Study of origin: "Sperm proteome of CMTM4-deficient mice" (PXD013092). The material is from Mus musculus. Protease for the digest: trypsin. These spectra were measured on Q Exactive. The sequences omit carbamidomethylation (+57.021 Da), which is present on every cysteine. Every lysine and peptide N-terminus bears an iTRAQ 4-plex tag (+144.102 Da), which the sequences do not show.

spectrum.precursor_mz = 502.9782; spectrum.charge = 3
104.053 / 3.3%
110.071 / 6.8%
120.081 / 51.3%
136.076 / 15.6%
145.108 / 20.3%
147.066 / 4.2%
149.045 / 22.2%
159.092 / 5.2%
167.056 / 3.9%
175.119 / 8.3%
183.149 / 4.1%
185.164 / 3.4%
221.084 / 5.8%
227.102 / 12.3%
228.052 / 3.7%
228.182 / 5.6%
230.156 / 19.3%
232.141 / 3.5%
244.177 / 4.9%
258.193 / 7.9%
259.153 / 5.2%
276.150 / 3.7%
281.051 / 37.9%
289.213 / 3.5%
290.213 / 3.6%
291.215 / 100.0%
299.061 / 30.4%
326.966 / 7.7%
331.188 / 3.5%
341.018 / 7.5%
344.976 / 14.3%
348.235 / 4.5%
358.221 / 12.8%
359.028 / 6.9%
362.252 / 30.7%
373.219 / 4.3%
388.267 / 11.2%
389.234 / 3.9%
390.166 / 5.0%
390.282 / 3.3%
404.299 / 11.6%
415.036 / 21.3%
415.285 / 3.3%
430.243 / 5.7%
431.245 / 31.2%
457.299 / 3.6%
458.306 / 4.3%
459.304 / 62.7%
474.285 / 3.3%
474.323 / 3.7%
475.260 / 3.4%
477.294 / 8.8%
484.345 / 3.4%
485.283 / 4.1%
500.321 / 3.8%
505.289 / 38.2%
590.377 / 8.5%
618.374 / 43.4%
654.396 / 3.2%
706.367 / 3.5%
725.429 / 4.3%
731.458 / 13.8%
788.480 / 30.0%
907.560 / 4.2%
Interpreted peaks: 291.215 (y1 +K) | 362.252 (y2 +A) | 459.304 (y3 +P) | 230.156 (y3++) | 259.153 (b1 +N) | 358.221 (b2 +V) | 505.289 (b3 +F) | 618.374 (b4 +L) | 731.458 (b5 +L) | 788.480 (b6 +G) | 477.294 (a3) | 590.377 (a4) | 120.081 (Imm-F) | 145.108 (intact tag)
Likeliest peptide: NVFLLGFIPAK
Match confidence: 0.99
Modifications: only the fixed ones
Chemical formula: C69[13C]6H119N15[15N]2O15
Error: -5.7 ppm
Matched intensity: 53%
Bond coverage: 9 of 10
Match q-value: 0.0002
Protein's organism: Mus musculus
Residues whose order the peaks leave open: F7-I8